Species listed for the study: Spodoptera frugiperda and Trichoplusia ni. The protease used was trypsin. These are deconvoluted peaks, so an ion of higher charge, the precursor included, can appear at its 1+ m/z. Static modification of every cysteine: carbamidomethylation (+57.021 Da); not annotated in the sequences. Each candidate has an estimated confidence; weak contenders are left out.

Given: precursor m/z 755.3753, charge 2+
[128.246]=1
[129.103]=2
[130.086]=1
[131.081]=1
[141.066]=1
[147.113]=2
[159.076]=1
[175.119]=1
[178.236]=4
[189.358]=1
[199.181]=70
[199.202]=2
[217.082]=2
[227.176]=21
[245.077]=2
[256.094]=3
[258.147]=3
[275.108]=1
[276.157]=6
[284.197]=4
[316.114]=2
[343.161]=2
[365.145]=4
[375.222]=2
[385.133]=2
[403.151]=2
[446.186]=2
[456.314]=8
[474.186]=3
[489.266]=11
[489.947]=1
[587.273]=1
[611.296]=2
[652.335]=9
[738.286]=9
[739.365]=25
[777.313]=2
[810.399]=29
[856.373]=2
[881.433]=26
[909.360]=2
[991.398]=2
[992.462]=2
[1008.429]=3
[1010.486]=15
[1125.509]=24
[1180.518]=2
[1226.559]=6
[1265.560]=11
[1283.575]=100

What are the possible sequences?
1. LIGTDEAASYNVEK (almost certain)

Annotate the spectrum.
| m/z | ion |
|---|---|
| 129.10 | y1-H2O |
| 130.09 | y1-NH3 |
| 131.08 | internal GT-CO |
| 141.07 | internal GT-H2O |
| 147.11 | y1 |
| 159.08 | internal GT |
| 199.18 | a2 |
| 217.08 | internal TD |
| 227.18 | b2 |
| 245.08 | internal DE |
| 258.15 | y2-H2O |
| 276.16 | y2 |
| 284.20 | b3 |
| 316.11 | internal DEA |
| 343.16 | internal NVE |
| 365.15 | internal SYN |
| 375.22 | y3 |
| 489.27 | y4 |
| 611.30 | b6-H2O |
| 652.34 | y5 |
| 739.37 | y6 |
| 810.40 | y7 |
| 881.43 | y8 |
| 992.46 | y9-H2O |
| 1010.49 | y9 |
| 1125.51 | y10 |
| 1226.56 | y11 |
| 1265.56 | y12-H2O |
| 1283.58 | y12 |

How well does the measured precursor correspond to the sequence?
+0.1 ppm, based on a calculated m/z of 755.3752.

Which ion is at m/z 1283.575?
The annotation at m/z 1283.575 is y12, which stands for the last 12 residues (GTDEAASYNVEK), charge 1+.